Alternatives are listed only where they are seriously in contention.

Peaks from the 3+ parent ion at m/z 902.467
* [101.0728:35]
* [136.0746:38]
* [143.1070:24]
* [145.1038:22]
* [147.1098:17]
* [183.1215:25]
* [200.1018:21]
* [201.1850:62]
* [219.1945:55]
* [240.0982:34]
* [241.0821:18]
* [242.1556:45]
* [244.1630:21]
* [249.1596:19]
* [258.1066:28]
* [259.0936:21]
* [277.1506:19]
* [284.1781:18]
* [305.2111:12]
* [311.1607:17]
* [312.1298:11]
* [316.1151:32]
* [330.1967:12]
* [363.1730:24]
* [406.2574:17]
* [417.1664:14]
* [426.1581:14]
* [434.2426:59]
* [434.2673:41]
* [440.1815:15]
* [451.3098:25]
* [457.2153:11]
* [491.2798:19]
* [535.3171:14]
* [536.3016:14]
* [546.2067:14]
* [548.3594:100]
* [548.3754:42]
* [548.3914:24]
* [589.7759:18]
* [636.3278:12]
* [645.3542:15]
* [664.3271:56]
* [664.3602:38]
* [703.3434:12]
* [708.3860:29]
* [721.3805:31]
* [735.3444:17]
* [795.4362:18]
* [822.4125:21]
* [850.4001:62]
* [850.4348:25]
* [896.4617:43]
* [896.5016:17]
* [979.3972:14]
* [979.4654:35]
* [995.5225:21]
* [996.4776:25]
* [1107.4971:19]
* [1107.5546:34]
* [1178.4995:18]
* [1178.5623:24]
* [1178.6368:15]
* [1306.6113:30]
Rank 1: [iTRAQ8plex]-ETEGEEQAQYLQVTSC[Carbamidomethyl]PK[iTRAQ8plex]
Chance of being right: 98%
Also possible: none
PTMs: an iTRAQ 8-plex tag on the N-terminus, carbamidomethylation on C16 and an iTRAQ 8-plex tag on K18 | Monoisotopic mass: 2704.3475 Da | Explained intensity: 30% | Bond coverage: 9 of 17 | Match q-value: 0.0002 | Taxon: Rattus norvegicus | Precursor neutral mass: 2704.379 Da
Peak identities:
* 451.3098 = y1
* 548.3754 = y2
* 795.4362 = y4
* 721.3805 = b4
* 850.4001 = b5
* 979.4654 = b6
* 1107.4971 = b7
* 1178.5623 = b8
* 1306.6113 = b9
* 703.3434 = b4-H2O
* 406.2574 = a1
* 822.4125 = a5
* 896.4617 = precursor-H2O 3+
* 316.1151 = int EGE
* 417.1664 = int TEGE
* 101.0728 = imm Q
* 136.0746 = imm Y
* 305.2111 = tag ion

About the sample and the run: Species: Rattus norvegicus. Experimental condition: strain: Sprague-Dawley; material: whole brain tissue; time: 24 h after surgery; mixed groups: cecal ligation and puncture sepsis and sham surgery. Proteolytic enzyme: trypsin. The instrument was TripleTOF 5600.